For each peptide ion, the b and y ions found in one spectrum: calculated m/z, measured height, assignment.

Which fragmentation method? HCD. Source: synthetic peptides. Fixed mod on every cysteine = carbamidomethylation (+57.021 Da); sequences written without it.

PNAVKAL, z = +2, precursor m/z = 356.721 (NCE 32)
132.102 48.0% "y1"
203.139 22.0% "y2"
212.103 57.0% "b2"
283.140 83.0% "b3"
291.174 18.0% "b6^2"
331.234 100.0% "y3"
382.208 25.0% "b4"
430.302 17.0% "y4"
501.340 15.0% "y5"
510.303 4.0% "b5"
581.341 5.0% "b6"
615.382 36.0% "y6"

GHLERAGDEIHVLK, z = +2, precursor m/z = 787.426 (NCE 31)
147.113 5.0% "y1"
195.088 5.0% "b2"
260.197 9.0% "y2"
308.172 2.0% "b3"
359.265 11.0% "y3"
437.214 2.0% "b4"
483.225 4.0% "b9^2"
496.324 6.0% "y4"
539.767 8.0% "b10^2"
593.315 1.0% "b5"
608.297 100.0% "b11^2"
609.408 2.0% "y5"
657.831 54.0% "b12^2"
714.373 25.0% "b13^2"
738.451 5.0% "y6"
758.915 2.0% "y13^2"
836.401 14.0% "b8"
910.499 1.0% "y8"
965.444 15.0% "b9"
1078.528 34.0% "b10"
1215.587 10.0% "b11"
1314.655 5.0% "b12"
1379.764 1.0% "y12"

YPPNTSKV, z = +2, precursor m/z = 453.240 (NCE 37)
118.086 17.0% "y1"
246.181 25.0% "y2"
261.123 17.0% "b2"
323.182 19.0% "y6^2"
333.213 17.0% "y3"
371.708 43.0% "y7^2"
434.261 21.0% "y4"
548.304 20.0% "y5"
645.357 100.0% "y6"
742.409 29.0% "y7"

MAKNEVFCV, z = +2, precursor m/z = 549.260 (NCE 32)
118.086 22.0% "y1"
203.085 7.0% "b2"
278.117 100.0% "y2"
331.180 6.0% "b3"
337.171 6.0% "b6^2"
425.185 10.0% "y3"
445.223 11.0% "b4"
574.265 22.0% "b5"
673.334 49.0% "b6"
820.402 33.0% "b7"
895.434 14.0% "y7"
966.471 9.0% "y8"
980.433 4.0% "b8"

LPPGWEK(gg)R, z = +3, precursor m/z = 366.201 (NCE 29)
175.119 24.0% "y1"
211.144 22.0% "b2"
365.218 1.0% "b4"
366.693 6.0% "y4^2"
395.204 2.0% "y5^2"
417.257 39.0% "y2"
443.730 81.0% "y6^2"
492.257 25.0% "y7^2"
546.299 27.0% "y3"
551.298 1.0% "b5"
732.379 53.0% "y4"
789.400 100.0% "y5"
886.453 28.0% "y6"

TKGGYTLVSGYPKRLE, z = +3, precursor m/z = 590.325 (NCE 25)
148.060 1.0% "y1"
230.150 25.0% "b2"
287.171 1.0% "b3"
321.700 6.0% "y5^2"
403.232 1.0% "y6^2"
431.743 1.0% "y7^2"
475.259 5.0% "y8^2"
524.793 3.0% "y9^2"
581.335 2.0% "y10^2"
608.304 1.0% "b6"
631.859 5.0% "y11^2"
642.393 13.0% "y5"
713.390 2.0% "y12^2"
721.388 4.0% "b7"
741.901 6.0% "y13^2"
770.412 100.0% "y14^2"
820.456 2.0% "b8"
834.459 1.0% "y15^2"
862.478 4.0% "y7"
949.510 7.0% "y8"
964.510 2.0% "b10"
1048.579 2.0% "y9"

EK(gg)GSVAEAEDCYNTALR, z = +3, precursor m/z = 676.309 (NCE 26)
175.119 19.0% "y1"
288.203 13.0% "y2"
359.240 26.0% "y3"
372.188 13.0% "b2"
408.198 14.0% "b7^2"
443.717 13.0% "b8^2"
449.216 8.0% "y7^2"
460.288 34.0% "y4"
506.729 11.0% "y8^2"
574.331 68.0% "y5"
615.310 19.0% "b5"
686.347 27.0% "b6"
737.394 85.0% "y6"
815.389 61.0% "b7"
886.427 35.0% "b8"
897.425 59.0% "y7"
949.439 10.0% "y16^2"
1012.452 100.0% "y8"
1015.469 16.0% "b9"
1212.531 18.0% "y10"

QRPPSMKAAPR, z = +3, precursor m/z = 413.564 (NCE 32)
175.119 10.0% "y1"
271.674 6.0% "y5^2"
272.172 17.0% "y2"
283.656 1.0% "b5^2"
285.167 11.0% "b2"
337.194 2.0% "y6^2"
343.209 23.0% "y3"
380.710 7.0% "y7^2"
382.220 4.0% "b3"
413.224 9.0% "b7^2"
414.246 100.0% "y4"
429.237 3.0% "y8^2"
448.742 3.0% "b8^2"
477.763 5.0% "y9^2"
484.261 2.0% "b9^2"
542.341 29.0% "y5"
555.814 2.0% "y10^2"
566.305 18.0% "b5"
673.381 5.0% "y6"
697.345 13.0% "b6"
760.413 4.0% "y7"
857.466 2.0% "y8"

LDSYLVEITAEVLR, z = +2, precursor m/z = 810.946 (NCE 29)
175.119 16.0% "y1"
229.118 21.0% "b2"
288.203 10.0% "y2"
316.150 22.0% "b3"
387.271 9.0% "y3"
479.214 27.0% "b4"
516.314 8.0% "y4"
587.351 16.0% "y5"
592.298 13.0% "b5"
688.399 46.0% "y6"
691.366 5.0% "b6"
801.483 43.0% "y7"
820.409 3.0% "b7"
930.525 100.0% "y8"
933.493 1.0% "b8"
1029.594 85.0% "y9"
1142.678 37.0% "y10"
1305.741 6.0% "y11"
1392.773 5.0% "y12"
1507.800 2.0% "y13"

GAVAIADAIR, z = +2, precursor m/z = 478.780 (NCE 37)
129.066 10.0% "b2"
175.119 35.0% "y1"
228.134 78.0% "b3"
288.203 5.0% "y2"
299.171 26.0% "b4"
359.240 79.0% "y3"
474.267 26.0% "y4"
545.304 95.0% "y5"
658.388 77.0% "y6"
729.425 100.0% "y7"
828.494 7.0% "y8"

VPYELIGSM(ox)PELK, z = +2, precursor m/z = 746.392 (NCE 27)
147.113 8.0% "y1"
197.128 27.0% "b2"
260.197 14.0% "y2"
360.192 13.0% "b3"
486.292 29.0% "y4"
489.234 32.0% "b4"
502.278 1.0% "y9^2"
602.318 34.0% "b5"
633.328 7.0% "y5"
648.331 4.0% "y11^2"
696.858 92.0% "y12^2"
715.403 23.0% "b6"
720.360 16.0% "y6"
772.424 5.0% "b7"
777.381 100.0% "y7"
859.456 1.0% "b8"
890.465 56.0% "y8"
1003.549 32.0% "y9"
1006.491 9.0% "b9"
1132.592 26.0% "y10"
1232.587 5.0% "b11"
1295.655 28.0% "y11"
1345.671 2.0% "b12"
1392.708 4.0% "y12"

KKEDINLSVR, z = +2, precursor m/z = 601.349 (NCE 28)
175.119 18.9% "y1"
257.197 24.2% "b2"
274.187 3.2% "y2"
361.219 7.4% "y3"
386.240 8.4% "b3"
474.303 5.3% "y4"
501.267 12.6% "b4"
537.301 100.0% "y9^2"
588.346 18.9% "y5"
614.351 5.3% "b5"
701.430 26.3% "y6"
728.394 2.1% "b6"
816.457 25.3% "y7"
945.500 96.8% "y8"
1027.578 5.3% "b9"
1073.595 32.6% "y9"

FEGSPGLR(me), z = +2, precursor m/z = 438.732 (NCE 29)
189.135 6.0% "y1"
228.650 6.0% "y4^2"
277.118 23.0% "b2"
334.140 5.0% "b3"
359.240 3.0% "y3"
456.293 34.0% "y4"
543.325 6.0% "y5"
600.346 100.0% "y6"
729.389 22.0% "y7"

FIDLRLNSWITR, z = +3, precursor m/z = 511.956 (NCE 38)
175.119 14.0% "y1"
261.160 3.0% "b2"
276.167 5.0% "y2"
389.251 7.0% "y3"
523.299 4.0% "y8^2"
575.330 4.0% "y4"
579.841 100.0% "y9^2"
637.354 73.0% "y10^2"
662.362 5.0% "y5"
693.896 15.0% "y11^2"
776.405 7.0% "y6"
889.489 10.0% "y7"